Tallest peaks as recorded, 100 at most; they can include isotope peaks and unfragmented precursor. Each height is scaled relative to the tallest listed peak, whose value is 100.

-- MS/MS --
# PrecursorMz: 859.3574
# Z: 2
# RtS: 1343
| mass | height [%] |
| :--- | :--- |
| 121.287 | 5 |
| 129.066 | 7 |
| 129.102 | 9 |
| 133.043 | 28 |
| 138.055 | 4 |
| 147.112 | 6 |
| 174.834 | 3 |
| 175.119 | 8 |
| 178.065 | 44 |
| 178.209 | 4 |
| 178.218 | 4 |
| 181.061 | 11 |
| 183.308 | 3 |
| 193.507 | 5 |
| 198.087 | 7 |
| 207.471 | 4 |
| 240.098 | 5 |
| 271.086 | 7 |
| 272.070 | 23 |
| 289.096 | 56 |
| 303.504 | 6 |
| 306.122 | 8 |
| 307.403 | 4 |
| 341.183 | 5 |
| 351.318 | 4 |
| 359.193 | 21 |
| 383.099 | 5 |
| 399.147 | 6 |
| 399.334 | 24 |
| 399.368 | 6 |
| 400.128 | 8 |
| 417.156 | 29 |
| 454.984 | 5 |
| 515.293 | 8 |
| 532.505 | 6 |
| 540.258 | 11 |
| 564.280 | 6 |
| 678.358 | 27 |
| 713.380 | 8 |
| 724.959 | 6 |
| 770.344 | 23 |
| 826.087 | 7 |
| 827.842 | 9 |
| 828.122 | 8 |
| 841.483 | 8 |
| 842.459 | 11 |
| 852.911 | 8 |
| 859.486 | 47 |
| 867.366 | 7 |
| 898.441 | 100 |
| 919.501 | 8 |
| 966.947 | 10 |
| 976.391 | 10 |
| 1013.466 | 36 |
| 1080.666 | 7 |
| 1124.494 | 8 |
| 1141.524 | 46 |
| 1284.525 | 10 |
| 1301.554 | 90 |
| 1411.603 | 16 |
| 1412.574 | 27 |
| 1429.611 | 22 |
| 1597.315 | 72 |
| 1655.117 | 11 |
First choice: C(cam)QQC(cam)QDGYYRPDK (prob. 99%)
Mods: carbamidomethylation on C1 and carbamidomethylation on C4; Formula: C70H104N22O25S2; Monoisotopic mass: 1716.6984 Da; Backbone bonds with an ion: 9 of 12; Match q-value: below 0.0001
Peak labels: 147.11 = y1+ +K, 359.19 = y3+ +PD, 515.29 = y4+ +R, 678.36 = y5+ +Y, 898.44 = y7+ +GY, 1013.47 = y8+ +D, 1141.52 = y9+ +Q, 1301.55 = y10+ +C(cam), 1429.61 = y11+ +Q, 289.10 = b2+ +C(cam)Q, 417.16 = b3+ +Q, 129.10 = y1-H2O+, 341.18 = y3-H2O+, 1124.49 = y9-NH3+, 1284.53 = y10-NH3+, 1411.60 = y11-H2O+, 271.09 = b2-H2O+, 272.07 = b2-NH3+, 399.15 = b3-H2O+, 400.13 = b3-NH3+, 133.04 = a1+, 540.26 = internal GYYR

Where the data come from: The sample was taken from Schistosoma mansoni. Recorded for this sample: material: esophageal fragment; time: adult, 45 days after mouse infection. Digestion: trypsin.